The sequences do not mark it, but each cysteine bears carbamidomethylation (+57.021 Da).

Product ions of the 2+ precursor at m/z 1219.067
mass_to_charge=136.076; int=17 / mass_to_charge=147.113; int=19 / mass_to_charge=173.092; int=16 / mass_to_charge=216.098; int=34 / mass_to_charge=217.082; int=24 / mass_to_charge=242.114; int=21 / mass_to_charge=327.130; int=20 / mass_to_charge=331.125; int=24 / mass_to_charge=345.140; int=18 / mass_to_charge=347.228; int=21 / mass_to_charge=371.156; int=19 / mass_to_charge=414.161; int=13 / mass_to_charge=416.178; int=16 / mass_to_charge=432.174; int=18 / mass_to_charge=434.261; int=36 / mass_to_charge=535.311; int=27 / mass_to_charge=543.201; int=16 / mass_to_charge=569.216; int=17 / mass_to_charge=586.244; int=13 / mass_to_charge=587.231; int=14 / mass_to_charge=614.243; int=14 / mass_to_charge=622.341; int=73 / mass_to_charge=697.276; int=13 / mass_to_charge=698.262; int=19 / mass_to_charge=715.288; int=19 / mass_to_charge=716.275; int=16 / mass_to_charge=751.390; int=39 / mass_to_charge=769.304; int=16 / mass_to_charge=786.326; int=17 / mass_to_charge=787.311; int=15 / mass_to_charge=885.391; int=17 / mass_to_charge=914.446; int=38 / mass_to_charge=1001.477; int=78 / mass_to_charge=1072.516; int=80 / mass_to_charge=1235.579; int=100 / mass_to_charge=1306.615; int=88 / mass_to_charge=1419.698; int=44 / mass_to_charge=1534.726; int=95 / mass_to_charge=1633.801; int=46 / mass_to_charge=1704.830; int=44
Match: ATSENTEAVDLAYASYESTSSLK [99%]
Theoretical neutral mass: 2436.1180 Da
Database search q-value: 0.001
Measured neutral mass: 2436.119 Da
Peptide ends: one end was not made by the enzyme
Interpreted peaks:
136.076	Y immonium
147.113	y(1)
173.092	b(2)
216.098	int NT
217.082	int SE
242.114	b(3)-H2O
327.130	int ENT-H2O
331.125	int SEN
345.140	int ENT
347.228	y(3)
371.156	b(4)-H2O
416.178	int NTEA
432.174	int TSEN
434.261	y(4)
535.311	y(5)
586.244	b(6)-H2O
587.231	b(6)-NH3
622.341	y(6)
715.288	b(7)-H2O
716.275	b(7)-NH3
751.390	y(7)
786.326	b(8)-H2O
787.311	b(8)-NH3
885.391	b(9)-H2O
914.446	y(8)
1001.477	y(9)
1072.516	y(10)
1235.579	y(11)
1306.615	y(12)
1419.698	y(13)
1534.726	y(14)
1633.801	y(15)
1704.830	y(16)

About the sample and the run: The study's record names Spodoptera frugiperda and Trichoplusia ni. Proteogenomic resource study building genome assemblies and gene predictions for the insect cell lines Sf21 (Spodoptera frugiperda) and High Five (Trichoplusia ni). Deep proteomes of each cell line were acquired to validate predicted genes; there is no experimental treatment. Sample conditions: strain: Sf21; material: cells; extract: tryptic peptides, high pH reversed-phase prefractionated; method: MaxQuant Andromeda peak list, HCD FTMS. Digestion: trypsin. Note that fragments of known charge are reported as if singly charged.